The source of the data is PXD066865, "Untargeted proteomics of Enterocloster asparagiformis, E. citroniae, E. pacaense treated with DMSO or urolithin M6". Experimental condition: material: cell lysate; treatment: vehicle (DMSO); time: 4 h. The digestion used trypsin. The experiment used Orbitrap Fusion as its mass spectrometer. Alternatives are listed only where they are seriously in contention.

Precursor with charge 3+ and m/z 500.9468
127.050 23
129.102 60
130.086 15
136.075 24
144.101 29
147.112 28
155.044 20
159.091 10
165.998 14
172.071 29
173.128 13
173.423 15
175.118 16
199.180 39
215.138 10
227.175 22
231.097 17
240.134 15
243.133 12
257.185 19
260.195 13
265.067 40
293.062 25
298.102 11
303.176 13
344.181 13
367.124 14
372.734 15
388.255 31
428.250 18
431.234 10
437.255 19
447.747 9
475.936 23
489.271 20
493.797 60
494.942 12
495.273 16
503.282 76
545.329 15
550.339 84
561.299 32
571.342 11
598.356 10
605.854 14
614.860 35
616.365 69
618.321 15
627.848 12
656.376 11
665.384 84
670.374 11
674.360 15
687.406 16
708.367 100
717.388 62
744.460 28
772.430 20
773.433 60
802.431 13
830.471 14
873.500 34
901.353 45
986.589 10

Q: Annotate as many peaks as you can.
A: 147.112 is y1, 260.195 is y2, 388.255 is y4, 503.282 is y5, 616.365 is y6, 744.460 is y7, 372.734 is y7^2, 873.500 is y8, 437.255 is y8^2, 986.589 is y9, 493.797 is y9^2, 550.339 is y10^2, 614.860 is y11^2, 665.384 is y12^2, 172.071 is b2, 129.102 is y1-H2O, 130.086 is y1-NH3, 428.250 is y8-H2O^2, 605.854 is y11-H2O^2, 656.376 is y12-H2O^2, 155.044 is b2-NH3, 494.942 is precursor-H2O^3, 495.273 is precursor-NH3^3, 199.180 is int LL-CO, 215.138 is int EL-CO, 227.175 is int LL, 231.097 is int TE, 243.133 is int EL, 344.181 is int TEL

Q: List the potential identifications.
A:
- GNTELLEKIN(+0.98)GALK (99%)